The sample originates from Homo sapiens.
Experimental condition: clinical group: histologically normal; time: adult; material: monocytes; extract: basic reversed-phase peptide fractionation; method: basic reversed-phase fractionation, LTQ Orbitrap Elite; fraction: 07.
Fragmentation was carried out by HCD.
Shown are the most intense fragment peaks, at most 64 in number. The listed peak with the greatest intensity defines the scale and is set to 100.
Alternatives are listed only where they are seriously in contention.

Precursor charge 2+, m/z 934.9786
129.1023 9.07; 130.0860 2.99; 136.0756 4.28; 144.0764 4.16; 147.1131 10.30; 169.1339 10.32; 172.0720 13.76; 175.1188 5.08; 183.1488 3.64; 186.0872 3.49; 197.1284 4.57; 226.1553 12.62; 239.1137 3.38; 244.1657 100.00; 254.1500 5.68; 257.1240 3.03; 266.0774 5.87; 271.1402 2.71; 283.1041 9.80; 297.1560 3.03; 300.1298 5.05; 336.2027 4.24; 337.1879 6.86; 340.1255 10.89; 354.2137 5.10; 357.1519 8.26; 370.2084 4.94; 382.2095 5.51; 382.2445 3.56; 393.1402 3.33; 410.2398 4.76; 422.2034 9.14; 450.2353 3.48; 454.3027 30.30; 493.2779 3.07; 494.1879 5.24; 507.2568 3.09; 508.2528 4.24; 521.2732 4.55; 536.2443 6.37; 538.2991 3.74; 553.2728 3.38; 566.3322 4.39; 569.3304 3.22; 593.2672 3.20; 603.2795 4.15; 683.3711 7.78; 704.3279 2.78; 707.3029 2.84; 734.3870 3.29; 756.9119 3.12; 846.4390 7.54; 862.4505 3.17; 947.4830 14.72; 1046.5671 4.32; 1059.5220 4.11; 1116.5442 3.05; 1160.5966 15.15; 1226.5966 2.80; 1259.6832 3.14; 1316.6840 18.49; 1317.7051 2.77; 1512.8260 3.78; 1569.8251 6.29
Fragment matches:
y1: 147.1131
y2: 244.1657
y4: 454.3027
y5: 569.3304
y7: 683.3711
y8: 846.4390
y9: 947.4830
y11: 1160.5966
y13: 1316.6840
y15++: 756.9119
y16: 1569.8251
b1: 172.0720
b2: 300.1298
b3: 357.1519
b5: 553.2728
y1-H2O: 129.1023
y1-NH3: 130.0860
y2-H2O: 226.1553
b2-NH3: 283.1041
b3-NH3: 340.1255
b5-NH3: 536.2443
b6-NH3: 593.2672
a1: 144.0764
internal PV-CO: 169.1339
internal QG: 186.0872
internal PV: 197.1284
internal GPV: 254.1500
internal GVN: 271.1402
internal VGVN: 370.2084
internal QGPV: 382.2095
internal YGGD: 393.1402
internal PVGVNV: 566.3322
imm. Y: 136.0756
Best hit: (carb)-QQGPVGVNVTYGGDPIPK (confident, 99%)
Precursor error: -0.1 ppm; From protein: Filamin-A (FLNA, P21333); Measured neutral mass: 1867.943 Da; Stretches of unproven order: P4-V5, G6-V7, N8-V9, P15-I16